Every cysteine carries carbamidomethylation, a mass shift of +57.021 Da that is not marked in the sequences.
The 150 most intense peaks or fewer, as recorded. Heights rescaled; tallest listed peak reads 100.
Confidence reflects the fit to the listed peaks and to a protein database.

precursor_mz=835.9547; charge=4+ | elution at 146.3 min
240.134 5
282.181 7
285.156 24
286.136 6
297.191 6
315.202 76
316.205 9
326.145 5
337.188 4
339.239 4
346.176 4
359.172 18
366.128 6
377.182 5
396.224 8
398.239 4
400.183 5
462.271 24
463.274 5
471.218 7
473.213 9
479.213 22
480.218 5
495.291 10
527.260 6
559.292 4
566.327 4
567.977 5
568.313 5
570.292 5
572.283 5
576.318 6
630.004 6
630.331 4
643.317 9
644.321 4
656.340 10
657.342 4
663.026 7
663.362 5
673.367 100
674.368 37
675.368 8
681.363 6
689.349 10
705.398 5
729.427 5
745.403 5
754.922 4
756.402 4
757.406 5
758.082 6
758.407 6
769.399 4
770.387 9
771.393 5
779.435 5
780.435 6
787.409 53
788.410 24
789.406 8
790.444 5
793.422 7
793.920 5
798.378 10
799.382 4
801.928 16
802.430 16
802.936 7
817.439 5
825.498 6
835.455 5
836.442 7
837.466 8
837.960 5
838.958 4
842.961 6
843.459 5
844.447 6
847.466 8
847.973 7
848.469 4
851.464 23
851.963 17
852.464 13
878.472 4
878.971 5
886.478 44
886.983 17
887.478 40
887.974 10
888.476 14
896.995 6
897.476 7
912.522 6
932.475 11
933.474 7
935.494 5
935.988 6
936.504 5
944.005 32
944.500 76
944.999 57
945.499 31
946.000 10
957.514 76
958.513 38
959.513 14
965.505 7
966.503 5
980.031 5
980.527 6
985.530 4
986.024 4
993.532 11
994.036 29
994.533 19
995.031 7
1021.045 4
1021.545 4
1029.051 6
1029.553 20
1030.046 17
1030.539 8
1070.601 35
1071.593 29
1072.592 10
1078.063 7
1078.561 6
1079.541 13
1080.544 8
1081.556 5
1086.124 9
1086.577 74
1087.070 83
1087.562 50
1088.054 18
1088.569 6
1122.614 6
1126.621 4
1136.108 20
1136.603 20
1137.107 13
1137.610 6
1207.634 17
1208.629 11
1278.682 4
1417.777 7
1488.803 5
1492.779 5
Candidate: LSYDPIKDFKPIANVANVAN[Deamidated]VIAVNPNFPAK 55% / LSYDPIKDFKPIANVAN[Deamidated]VANVIAVNPNFPAK 40%
Localization is not certain.
Species: Cupriavidus metallidurans
Identified fragments (best match):
m/z 315.20: y3
m/z 462.27: y4
m/z 576.32: y5
m/z 673.37: y6
m/z 337.19: y6^2
m/z 787.41: y7
m/z 886.48: y8
m/z 957.51: y9
m/z 1070.60: y10
m/z 479.21: b4
m/z 689.35: b6
m/z 817.44: b7
m/z 932.48: b8
m/z 1079.54: b9
m/z 1207.63: b10
m/z 1417.78: b12
m/z 1488.80: b13
m/z 801.93: b14^2
m/z 851.46: b15^2
m/z 567.98: b15^3
m/z 944.01: b17^2
m/z 993.53: b18^2
m/z 1029.05: b19^2
m/z 1086.58: b20^2
m/z 1136.11: b21^2
m/z 297.19: y3-H2O
m/z 559.29: y5-NH3
m/z 656.34: y6-NH3
m/z 770.39: y7-NH3
m/z 346.18: b3-H2O
m/z 793.42: b14-NH3^2
m/z 878.47: b16-NH3^2
m/z 935.49: b17-NH3^2
m/z 1078.06: b20-NH3^2
m/z 282.18: int. PIA
m/z 285.16: int. ANV
m/z 326.15: int. NPN
m/z 339.24: int. PIK
m/z 359.17: int. PNF
m/z 366.13: int. SYD
m/z 396.22: int. PIAN
m/z 398.24: int. IANV
m/z 400.18: int. NVAN[Deamidated]
m/z 473.21: int. NPNF
m/z 495.29: int. PIANV
m/z 527.26: int. PNFPA
m/z 566.33: int. PIANVA
m/z 729.43: int. PIKDFK
m/z 316.21: y3 M+1
m/z 463.27: y4 M+1
m/z 480.22: b4 M+1
m/z 568.31: b15^3 M+1
m/z 657.34: y6-NH3 M+1
m/z 674.37: y6 M+1
m/z 675.37: y6 M+2
m/z 771.39: y7-NH3 M+1
m/z 788.41: y7 M+1
m/z 789.41: y7 M+2
m/z 793.92: b14-NH3^2 M+1
m/z 802.43: b14^2 M+1
m/z 802.94: b14^2 M+2
m/z 851.96: b15^2 M+1
m/z 852.46: b15^2 M+2
m/z 878.97: b16-NH3^2 M+1
m/z 887.48: y8 M+1
m/z 888.48: y8 M+2
m/z 933.47: b8 M+1
m/z 935.99: b17-NH3^2 M+1
m/z 958.51: y9 M+1
m/z 959.51: y9 M+2
m/z 1078.56: b20-NH3^2 M+1
m/z 1080.54: b9 M+1
m/z 1081.56: b9 M+2
m/z 1087.07: b20^2 M+1
m/z 1136.60: b21^2 M+1
m/z 1137.11: b21^2 M+2
m/z 1137.61: b21^2 M+3
m/z 1208.63: b10 M+1

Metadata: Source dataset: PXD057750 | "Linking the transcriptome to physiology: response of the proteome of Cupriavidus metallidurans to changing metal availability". Taxon: Cupriavidus metallidurans CH34. The sample: medium: Tris-buffered mineral salt medium with sodium gluconate. The digestion used trypsin. Instrument: Orbitrap Exploris 480, HCD.